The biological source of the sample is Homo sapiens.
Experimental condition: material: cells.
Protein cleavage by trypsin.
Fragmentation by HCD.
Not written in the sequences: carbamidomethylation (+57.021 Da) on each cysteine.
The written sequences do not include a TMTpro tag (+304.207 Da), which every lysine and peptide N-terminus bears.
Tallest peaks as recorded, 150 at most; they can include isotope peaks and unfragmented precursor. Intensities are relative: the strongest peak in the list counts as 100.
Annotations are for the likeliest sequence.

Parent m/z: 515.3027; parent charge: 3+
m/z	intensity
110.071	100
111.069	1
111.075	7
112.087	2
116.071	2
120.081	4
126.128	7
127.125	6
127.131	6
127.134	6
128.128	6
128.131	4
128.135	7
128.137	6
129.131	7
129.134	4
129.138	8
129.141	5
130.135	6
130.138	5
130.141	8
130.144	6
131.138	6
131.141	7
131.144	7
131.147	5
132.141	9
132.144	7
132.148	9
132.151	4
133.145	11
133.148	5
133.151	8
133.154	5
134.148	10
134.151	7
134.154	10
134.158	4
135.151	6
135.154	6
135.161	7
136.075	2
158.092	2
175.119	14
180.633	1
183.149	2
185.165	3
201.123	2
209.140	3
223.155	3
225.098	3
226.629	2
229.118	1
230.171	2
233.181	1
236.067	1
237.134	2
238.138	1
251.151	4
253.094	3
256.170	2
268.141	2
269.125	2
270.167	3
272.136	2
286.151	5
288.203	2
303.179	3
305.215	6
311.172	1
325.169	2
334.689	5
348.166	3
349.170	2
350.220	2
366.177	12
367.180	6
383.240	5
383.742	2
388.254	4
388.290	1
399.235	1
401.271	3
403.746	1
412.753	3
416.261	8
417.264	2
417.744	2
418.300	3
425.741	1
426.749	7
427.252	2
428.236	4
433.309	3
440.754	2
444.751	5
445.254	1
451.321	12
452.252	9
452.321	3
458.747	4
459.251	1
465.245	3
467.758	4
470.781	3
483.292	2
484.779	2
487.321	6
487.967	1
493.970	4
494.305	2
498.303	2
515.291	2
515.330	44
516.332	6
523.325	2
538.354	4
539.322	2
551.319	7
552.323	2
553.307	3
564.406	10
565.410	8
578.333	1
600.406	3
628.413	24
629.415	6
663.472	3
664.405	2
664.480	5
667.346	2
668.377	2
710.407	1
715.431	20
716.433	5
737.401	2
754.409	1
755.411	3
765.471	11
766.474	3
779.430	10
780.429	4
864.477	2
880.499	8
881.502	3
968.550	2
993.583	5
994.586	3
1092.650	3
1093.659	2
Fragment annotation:
y_1 +R	175.119
y_2 +Q	303.179
y_3 +I	416.261
y_5 +LV	628.413
y_6 +H	765.471
y_6^2	383.240
y_7 +D	880.499
y_7^2	440.754
y_8 +L	993.583
y_9 +V	1092.650
b_1 +M(+15.99)	452.252
b_2 +V	551.319
b_3 +L	664.405
b_4 +D	779.430
b_5^2 +H	458.747
y_1-NH3	158.092
y_2-NH3	286.151
y_3-NH3	399.235
y_4-NH3	498.303
b_2-CH4SO	487.321
b_3-CH4SO	600.406
b_4-CH4SO	715.431
a_2	523.325
precursor-CH4SO^3	493.970
internal LD-CO	201.123
internal HL-CO	223.155
internal DH-CO	225.098
internal LD	229.118
internal HL	251.151
internal DH	253.094
internal HLV	350.220
internal LDH	366.177
internal VLDH	465.245
H immonium	110.071
R-NH3 immonium	112.087
intact tag	305.215
reporter	126.128
reporter	127.125
reporter	127.131
reporter	127.134
reporter	128.128
reporter	128.131
reporter	128.135
reporter	128.137
reporter	129.131
reporter	129.134
reporter	129.138
reporter	129.141
reporter	130.135
reporter	130.138
reporter	130.141
reporter	130.144
reporter	131.138
reporter	131.141
reporter	131.144
reporter	131.147
reporter	132.141
reporter	132.144
reporter	132.148
reporter	132.151
reporter	133.145
reporter	133.148
reporter	133.151
reporter	133.154
reporter	134.148
reporter	134.151
reporter	134.154
reporter	134.158
reporter	135.151
reporter	135.154
reporter	135.161
H immonium M+1	111.075
internal LDH M+1	367.180
y_6^2 M+1	383.742
y_3 M+1	417.264
b_5^2 M+1	459.251
precursor-CH4SO^3 M+1	494.305
b_2 M+1	552.323
y_5 M+1	629.415
b_4-CH4SO M+1	716.433
y_6 M+1	766.474
b_4 M+1	780.429
y_7 M+1	881.502
y_8 M+1	994.586
y_9 M+1	1093.659
Top hit: M(+15.99)VLDHLVIQR
Posterior probability: 99%
PTMs: oxidation on M1
Monoisotopic mass: 1542.8877 Da
Mass error: -0.9 ppm
Explained intensity: 72%
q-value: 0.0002
Stretches of unproven order: L6-V7